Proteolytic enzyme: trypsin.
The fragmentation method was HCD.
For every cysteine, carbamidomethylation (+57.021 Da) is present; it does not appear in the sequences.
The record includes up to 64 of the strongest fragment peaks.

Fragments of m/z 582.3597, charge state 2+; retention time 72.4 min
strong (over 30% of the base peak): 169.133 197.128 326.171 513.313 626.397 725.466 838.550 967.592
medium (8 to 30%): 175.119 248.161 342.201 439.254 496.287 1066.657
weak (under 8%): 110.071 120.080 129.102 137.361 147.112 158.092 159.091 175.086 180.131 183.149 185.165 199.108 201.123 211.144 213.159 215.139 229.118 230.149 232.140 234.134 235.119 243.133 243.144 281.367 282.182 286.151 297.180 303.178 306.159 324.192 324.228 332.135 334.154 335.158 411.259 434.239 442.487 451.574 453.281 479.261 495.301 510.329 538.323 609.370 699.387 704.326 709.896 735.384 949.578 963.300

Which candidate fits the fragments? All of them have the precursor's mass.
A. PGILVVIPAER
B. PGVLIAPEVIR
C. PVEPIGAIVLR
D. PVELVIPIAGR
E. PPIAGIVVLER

Candidate D: PVELVIPIAGR. Matches (b and y ions) = 2 for A, 2 for B, 6 for C, 13 for D and 2 for E.

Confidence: 0.99
Peak labels: y_1 (175.119), y_2 (232.140), y_3 (303.178), y_5 (513.313), y_6 (626.397), y_7 (725.466), y_8 (838.550), y_9 (967.592), y_10 (1066.657), b_2 (197.128), b_3 (326.171), b_4 (439.254), b_5 (538.323), y_1-NH3 (158.092), y_3-NH3 (286.151), y_5-NH3 (496.287), y_6-NH3 (609.370), y_9-H2O (949.578), a_2 (169.133), a_4 (411.259), a_5 (510.329), int(IP-CO) (183.149), int(LV-CO) (185.165), int(VE-CO) (201.123), int(IP) (211.144), int(LV) (213.159), int(EL-CO) (215.139), int(VE) (229.118), int(EL) (243.133), int(PIA) (282.182), int(VEL-H2O) (324.192), int(IPI) (324.228), int(VEL) (342.201)